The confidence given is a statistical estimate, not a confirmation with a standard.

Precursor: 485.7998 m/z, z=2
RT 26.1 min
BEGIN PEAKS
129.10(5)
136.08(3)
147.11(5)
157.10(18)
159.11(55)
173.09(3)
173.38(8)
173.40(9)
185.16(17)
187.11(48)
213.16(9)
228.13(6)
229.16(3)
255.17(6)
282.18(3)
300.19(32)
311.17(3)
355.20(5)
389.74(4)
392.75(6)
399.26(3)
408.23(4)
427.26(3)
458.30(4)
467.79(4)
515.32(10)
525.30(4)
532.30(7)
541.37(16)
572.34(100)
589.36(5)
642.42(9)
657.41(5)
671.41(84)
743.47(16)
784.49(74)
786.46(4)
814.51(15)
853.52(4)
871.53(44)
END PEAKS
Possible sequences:
* SVIVGGPTLK	0.98
PTMs: none
Calculated mass: 969.5859 Da
Mass error: -0.9 ppm
Backbone bonds with an ion: 6 of 9
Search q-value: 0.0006
Protein: DNA-directed RNA polymerase subunit beta' (rpoC, A0A0D8FX28)
Species: Ferrimicrobium acidiphilum
Annotation:
BEGIN PEAKS
129.10(5) <y1-H2O>
136.08(3) <unknown>
147.11(5) <y1>
157.10(18) <VG internal>
159.11(55) <a2>
173.09(3) <unknown>
173.38(8) <unknown>
173.40(9) <unknown>
185.16(17) <VI-CO internal>
187.11(48) <b2>
213.16(9) <VI internal>
228.13(6) <unknown>
229.16(3) <unknown>
255.17(6) <unknown>
282.18(3) <b3-H2O>
300.19(32) <b3>
311.17(3) <VGGP internal>
355.20(5) <unknown>
389.74(4) <unknown>
392.75(6) <y8^2+>
399.26(3) <b4>
408.23(4) <unknown>
427.26(3) <unknown>
458.30(4) <y4>
467.79(4) <unknown>
515.32(10) <y5>
525.30(4) <unknown>
532.30(7) <unknown>
541.37(16) <unknown>
572.34(100) <y6>
589.36(5) <unknown>
642.42(9) <unknown>
657.41(5) <unknown>
671.41(84) <y7>
743.47(16) <unknown>
784.49(74) <y8>
786.46(4) <unknown>
814.51(15) <unknown>
853.52(4) <unknown>
871.53(44) <unknown>
END PEAKS

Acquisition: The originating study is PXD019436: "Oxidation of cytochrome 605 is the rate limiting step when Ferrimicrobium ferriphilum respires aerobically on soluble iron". In terms of species, the sample is from Ferrimicrobium acidiphilum DSM 19497. Sample conditions: run type: fraction series; strain: DSM 19497; material: cells; fraction: basic reverse phase fraction 08. The protease used was trypsin. The spectra come from Orbitrap Fusion, and fragmentation was by HCD.